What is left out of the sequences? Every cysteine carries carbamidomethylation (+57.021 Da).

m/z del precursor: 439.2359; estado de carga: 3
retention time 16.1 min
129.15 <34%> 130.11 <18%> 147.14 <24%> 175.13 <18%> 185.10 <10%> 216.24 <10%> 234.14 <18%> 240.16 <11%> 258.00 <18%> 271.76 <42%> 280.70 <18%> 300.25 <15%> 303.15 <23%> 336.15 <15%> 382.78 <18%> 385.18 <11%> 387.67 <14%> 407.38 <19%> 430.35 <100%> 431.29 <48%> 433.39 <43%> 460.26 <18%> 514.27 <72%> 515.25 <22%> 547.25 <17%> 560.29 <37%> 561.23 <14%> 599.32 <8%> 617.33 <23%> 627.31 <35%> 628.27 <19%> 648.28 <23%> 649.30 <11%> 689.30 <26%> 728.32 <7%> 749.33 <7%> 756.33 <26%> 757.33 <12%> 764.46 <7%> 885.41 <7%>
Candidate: LRDEIEEKQR
Probability: 0.99
Mods: none; Formula: C54H94N18O20; Mass error: -2.5 ppm; Bond coverage: 7 of 9; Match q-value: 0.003; Measured neutral mass: 1314.686 Da
Ion assignments: 175.13: y1, 303.15: y2, 431.29: y3, 216.24: y3^2, 560.29: y4, 280.70: y4^2, 689.30: y5, 385.18: b3, 514.27: b4, 627.31: b5, 756.33: b6, 885.41: b7, 336.15: y5-H2O^2, 728.32: a6, 433.39: p-H2O^3, 515.25: b4 M+1, 561.23: y4 M+1, 757.33: b6 M+1

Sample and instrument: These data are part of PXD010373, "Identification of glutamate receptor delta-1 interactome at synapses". Organism(s): Mus musculus. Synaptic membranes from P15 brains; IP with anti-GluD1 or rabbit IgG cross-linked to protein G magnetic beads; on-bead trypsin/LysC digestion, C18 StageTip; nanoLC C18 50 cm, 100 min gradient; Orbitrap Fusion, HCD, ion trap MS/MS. The peptides come from proteins digested with trypsin. Instrument and fragmentation method: Orbitrap Fusion Lumos, HCD. The fragment scans are low resolution (about ±0.5 m/z).